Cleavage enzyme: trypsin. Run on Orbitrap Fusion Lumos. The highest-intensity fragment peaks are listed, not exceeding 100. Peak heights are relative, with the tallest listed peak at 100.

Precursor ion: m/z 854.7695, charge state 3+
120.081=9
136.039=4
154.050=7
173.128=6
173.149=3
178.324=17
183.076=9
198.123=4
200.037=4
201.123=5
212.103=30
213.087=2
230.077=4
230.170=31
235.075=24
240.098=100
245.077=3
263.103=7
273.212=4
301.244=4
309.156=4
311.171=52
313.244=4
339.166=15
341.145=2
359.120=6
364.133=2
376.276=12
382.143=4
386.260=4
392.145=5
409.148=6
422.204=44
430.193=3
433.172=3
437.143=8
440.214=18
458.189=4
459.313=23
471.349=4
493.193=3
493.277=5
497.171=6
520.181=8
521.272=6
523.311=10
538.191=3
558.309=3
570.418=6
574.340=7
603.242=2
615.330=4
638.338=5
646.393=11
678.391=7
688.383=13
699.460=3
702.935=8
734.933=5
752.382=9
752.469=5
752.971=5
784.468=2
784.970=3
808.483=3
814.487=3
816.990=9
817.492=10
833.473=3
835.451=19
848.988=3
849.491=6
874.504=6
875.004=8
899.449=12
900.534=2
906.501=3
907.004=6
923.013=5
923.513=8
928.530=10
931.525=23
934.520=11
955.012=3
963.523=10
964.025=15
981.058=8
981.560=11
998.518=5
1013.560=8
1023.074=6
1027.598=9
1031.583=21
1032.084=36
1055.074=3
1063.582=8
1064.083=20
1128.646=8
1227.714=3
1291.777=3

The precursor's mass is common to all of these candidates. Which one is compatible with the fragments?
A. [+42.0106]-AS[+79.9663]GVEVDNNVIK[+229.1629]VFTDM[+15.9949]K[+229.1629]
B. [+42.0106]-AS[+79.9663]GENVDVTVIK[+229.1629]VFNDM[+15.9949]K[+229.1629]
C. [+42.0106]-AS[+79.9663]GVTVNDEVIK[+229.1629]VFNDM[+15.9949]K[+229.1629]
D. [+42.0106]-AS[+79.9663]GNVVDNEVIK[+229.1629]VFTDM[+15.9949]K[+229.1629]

[+42.0106]-AS[+79.9663]GVTVNDEVIK[+229.1629]VFNDM[+15.9949]K[+229.1629], choice C.

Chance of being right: 99%
Ions assigned: y1 +K[+229.1629] (376.28) | y2 +M[+15.9949] (523.31) | y3 +D (638.34) | y4 +N (752.38) | y5 +F (899.45) | y6 +V (998.52) | y7^2 +K[+229.1629] (678.39) | y8^2 +I (734.93) | y9^2 +V (784.47) | y10^2 +E (848.99) | y11^2 +D (906.50) | y12^2 +N (963.52) | y14^2 +TV (1063.58) | b4 (437.14) | b5 +T (538.19) | y2-CH4SO (459.31) | y3-CH4SO (574.34) | y4-CH4SO (688.38) | y5-CH4SO (835.45) | y6-CH4SO (934.52) | y7-CH4SO (1291.78) | y7-CH4SO^2 (646.39) | y8-CH4SO^2 (702.94) | y9-CH4SO^2 (752.47) | y10-CH4SO^2 (816.99) | y11-CH4SO^2 (874.50) | y12-CH4SO^2 (931.53) | y12-NH3^2 (955.01) | y14-CH4SO^2 (1031.58) | y14-NH3^2 (1055.07) | b2-H3PO4 (183.08) | b3-H3PO4 (240.10) | b4-H3PO4 (339.17) | b5-H3PO4 (440.21) | b5-H2O (520.18) | a4 (409.15) | NDE internal (359.12) | TVND internal (430.19) | VNDE internal (458.19) | VIK[+229.1629] internal (570.42) | EVIK[+229.1629] internal (699.46) | F immonium (120.08) | whole tag (230.17) | y9-CH4SO^2+i (752.97) | y9^2+i (784.97) | y10-CH4SO^2+i (817.49) | y10^2+i (849.49) | y11-CH4SO^2+i (875.00) | y11^2+i (907.00) | y12^2+i (964.03) | y14-CH4SO^2+i (1032.08) | y14^2+i (1064.08)